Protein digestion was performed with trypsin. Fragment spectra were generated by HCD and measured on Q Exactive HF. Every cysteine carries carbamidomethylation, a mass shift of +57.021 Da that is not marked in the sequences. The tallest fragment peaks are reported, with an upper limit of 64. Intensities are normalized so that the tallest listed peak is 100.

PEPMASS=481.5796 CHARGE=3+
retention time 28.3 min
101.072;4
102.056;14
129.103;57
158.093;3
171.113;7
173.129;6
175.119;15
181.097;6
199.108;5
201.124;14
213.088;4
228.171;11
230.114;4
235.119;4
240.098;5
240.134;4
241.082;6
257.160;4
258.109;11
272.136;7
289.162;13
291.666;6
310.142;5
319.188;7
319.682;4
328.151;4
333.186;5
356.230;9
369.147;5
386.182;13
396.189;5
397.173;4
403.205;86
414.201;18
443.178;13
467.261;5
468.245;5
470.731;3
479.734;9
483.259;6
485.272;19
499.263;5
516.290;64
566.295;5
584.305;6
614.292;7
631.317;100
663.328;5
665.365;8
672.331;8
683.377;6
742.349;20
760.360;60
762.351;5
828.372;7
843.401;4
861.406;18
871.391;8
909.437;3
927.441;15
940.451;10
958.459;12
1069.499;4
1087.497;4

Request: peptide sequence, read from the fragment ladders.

Charge 3+ and m/z 481.5796 put the neutral mass of the precursor at 1441.717 Da.

y-ion ladder, read starting at the C-terminus, from H2O plus a proton (19.018):
y1 175.119: +156.101 = R
y2 289.162: +114.043 = N
y3 403.205: +114.043 = N
y4 516.290: +113.085 = L/I
y5 631.317: +115.027 = D
y6 760.360: +129.043 = E
y7 861.406: +101.046 = T
y8 958.459: +97.053 = P
y9 1087.497: +129.038 = E
Gap from the last y ion to MH+: 355.23 = an open gap

b series, read from the N-terminus, starting from a proton (1.007):
b2 228.171: +227.164 = a gap that may be K + V (this step gives no order)
b3 356.230: +128.059 = Q
b4 485.272: +129.042 = E
b6 683.377: +198.105 = a gap that may be P + T (this step gives no order)
b8 927.441: +244.064 = a gap that may be D + E (this step gives no order)

That gives [gap 227.164]QEPTEDLNNR; these steps do not settle the rest. Read L as L or I.

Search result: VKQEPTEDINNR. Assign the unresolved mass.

VK accounts for the 227.164 gap (calc. 227.163).
Its calculated mass is 1441.716 Da, and the precursor gives 1441.717.

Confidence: high
Fragment matches: 101.07 (imm Q), 102.06 (imm E), 158.09 (y1-17), 171.11 (internal PT-28), 175.12 (y1), 181.10 (internal PT-18), 199.11 (internal PT), 228.17 (b2), 230.11 (internal QE-28), 240.10 (internal QE-18), 257.16 (internal KQ), 258.11 (internal QE), 272.14 (y2-17), 289.16 (y2), 291.67 (b5^2+), 310.14 (internal EPT-18), 328.15 (internal EPT), 333.19 (b6-18^2+), 356.23 (b3), 386.18 (y3-17), 403.21 (y3), 443.18 (internal PTED), 467.26 (b4-18), 468.25 (b4-17), 470.73 (y8-18^2+), 479.73 (y8^2+), 483.26 (internal KQEP), 485.27 (b4), 499.26 (y4-17), 516.29 (y4), 614.29 (y5-17), 631.32 (y5), 663.33 (y11-18^2+), 665.37 (b6-18), 672.33 (y11^2+), 683.38 (b6), 742.35 (y6-18), 760.36 (y6), 843.40 (y7-18), 861.41 (y7), 909.44 (b8-18), 927.44 (b8), 940.45 (y8-18), 958.46 (y8), 1069.50 (y9-18), 1087.50 (y9)